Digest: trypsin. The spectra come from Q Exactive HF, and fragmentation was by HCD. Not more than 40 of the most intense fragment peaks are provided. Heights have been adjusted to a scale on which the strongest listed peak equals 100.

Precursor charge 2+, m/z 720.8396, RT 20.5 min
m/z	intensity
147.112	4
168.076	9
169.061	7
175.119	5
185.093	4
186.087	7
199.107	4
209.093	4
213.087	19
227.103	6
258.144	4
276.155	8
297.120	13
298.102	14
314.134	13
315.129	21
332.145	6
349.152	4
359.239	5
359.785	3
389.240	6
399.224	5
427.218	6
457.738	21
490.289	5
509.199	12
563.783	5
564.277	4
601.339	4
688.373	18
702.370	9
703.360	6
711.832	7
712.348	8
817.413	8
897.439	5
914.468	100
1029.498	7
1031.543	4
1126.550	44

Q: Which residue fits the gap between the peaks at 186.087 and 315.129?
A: It works out to 129.042, which fits glutamate (E) (residue mass 129.043).

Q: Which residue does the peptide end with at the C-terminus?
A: R, arginine.

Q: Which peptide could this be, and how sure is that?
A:
1. QGEPDPESNQALR - very high

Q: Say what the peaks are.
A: y8 at 914.468 | y10 at 1126.550 | b3 at 315.129 | y8^2 at 457.738 | internal PD at 213.087 | y6 at 688.373 | b3-NH3 at 298.102 | b3-H2O at 297.120 | internal PES at 314.134 | b5-H2O at 509.199 | b2-H2O at 168.076 | y7 at 817.413 | y9 at 1029.498 | b2 at 186.087 | prec-H2O^2 at 711.832 | b2-NH3 at 169.061 | internal EP at 227.103 | y10^2 at 563.783 | y8-NH3 at 897.439 | y1 at 175.119 | y3 at 359.239 | internal PD-CO at 185.093 | internal EP-H2O at 209.093 | y5 at 601.339 | internal EP-CO at 199.107

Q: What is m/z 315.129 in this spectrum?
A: At m/z 315.129 the ion is b3, which denotes the first 3 residues (QGE), charge 1+.

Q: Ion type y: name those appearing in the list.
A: y1, y3, y5, y6, y7, y8, y9 and y10.

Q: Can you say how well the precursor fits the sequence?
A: Error in ppm: +0.4 (calculated m/z 720.8393).

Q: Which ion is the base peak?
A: m/z 914.468 is identified as y8, representing the last 8 residues (PESNQALR), charge 1+.